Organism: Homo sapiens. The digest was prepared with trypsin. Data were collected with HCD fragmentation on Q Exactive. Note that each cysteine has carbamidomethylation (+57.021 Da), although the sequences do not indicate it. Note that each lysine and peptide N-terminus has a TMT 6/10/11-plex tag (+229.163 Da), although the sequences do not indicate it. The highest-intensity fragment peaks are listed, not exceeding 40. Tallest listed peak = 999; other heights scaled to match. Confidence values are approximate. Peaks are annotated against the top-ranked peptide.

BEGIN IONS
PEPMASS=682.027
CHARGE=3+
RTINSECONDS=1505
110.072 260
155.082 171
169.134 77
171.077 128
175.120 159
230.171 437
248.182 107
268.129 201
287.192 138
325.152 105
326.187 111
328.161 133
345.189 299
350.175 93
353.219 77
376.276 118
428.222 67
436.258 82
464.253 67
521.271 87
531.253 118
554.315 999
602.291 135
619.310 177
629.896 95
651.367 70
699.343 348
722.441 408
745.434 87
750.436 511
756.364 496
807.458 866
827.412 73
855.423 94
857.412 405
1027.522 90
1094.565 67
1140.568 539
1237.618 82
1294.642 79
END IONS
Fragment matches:
175.120  y1 +R
345.189  y3 +P[+15.9949]G
531.253  y5 +GE
602.291  y6 +A
699.343  y7 +P
350.175  y7^2
756.364  y8 +G
857.412  y9 +T
1027.522  y11 +GL
1140.568  y12 +P[+15.9949]
1237.618  y13 +P
619.310  y13^2
1294.642  y14 +G
287.192  b1 +G
554.315  b4 +PP[+15.9949]G
651.367  b5 +P
750.436  b6 +V
807.458  b7 +G
328.161  y3-17
722.441  a6
155.082  internal-GP
171.077  internal-P[+15.9949]G
268.129  internal-PP[+15.9949]G
325.152  internal-GPP[+15.9949]G
464.253  internal-PP[+15.9949]GPV
521.271  internal-PP[+15.9949]GPVG
230.171  cleaved tag
Candidate sequences: {"GPP[+15.9949]GPVGPP[+15.9949]GLTGPAGEP[+15.9949]GR": "70%"}
Measured neutral mass: 2043.059 Da